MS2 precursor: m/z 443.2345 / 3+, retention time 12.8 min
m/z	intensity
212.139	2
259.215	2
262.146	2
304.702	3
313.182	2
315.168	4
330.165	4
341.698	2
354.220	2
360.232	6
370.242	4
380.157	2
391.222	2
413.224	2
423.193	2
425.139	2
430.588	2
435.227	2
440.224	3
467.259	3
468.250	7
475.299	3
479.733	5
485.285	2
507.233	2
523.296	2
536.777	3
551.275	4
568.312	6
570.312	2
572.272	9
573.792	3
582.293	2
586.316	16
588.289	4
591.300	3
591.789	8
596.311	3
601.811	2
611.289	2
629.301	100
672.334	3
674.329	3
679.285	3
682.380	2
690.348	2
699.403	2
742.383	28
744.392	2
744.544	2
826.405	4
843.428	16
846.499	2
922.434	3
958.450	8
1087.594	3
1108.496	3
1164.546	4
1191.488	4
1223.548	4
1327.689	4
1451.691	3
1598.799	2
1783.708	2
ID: KQLDTLGN(-nh3)DKGR [moderate]
Measured neutral mass: 1326.682 Da
Fragment annotation: 629.301 y6, 742.383 y7, 586.316 b5, 843.428 y8, 572.272 y5, 958.450 y9, 591.789 y11-NH3++, 468.250 b4-NH3, 360.232 y3, 568.312 b5-H2O, 479.733 y9++, 1327.689 prec, 330.165 int(LDT), 370.242 b3, 826.405 y8-NH3, 467.259 b4-H2O, 591.300 y11-H2O++, 611.289 y6-H2O, 682.380 b6-NH3, 341.698 b6-NH3++, 699.403 b6

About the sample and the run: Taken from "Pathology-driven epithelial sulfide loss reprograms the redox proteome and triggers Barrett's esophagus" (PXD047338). organism=Homo sapiens. Conditions of this sample: material: esophageal biopsy. The peptides result from digestion with trypsin. What were the spectra measured on? timsTOF Pro 2.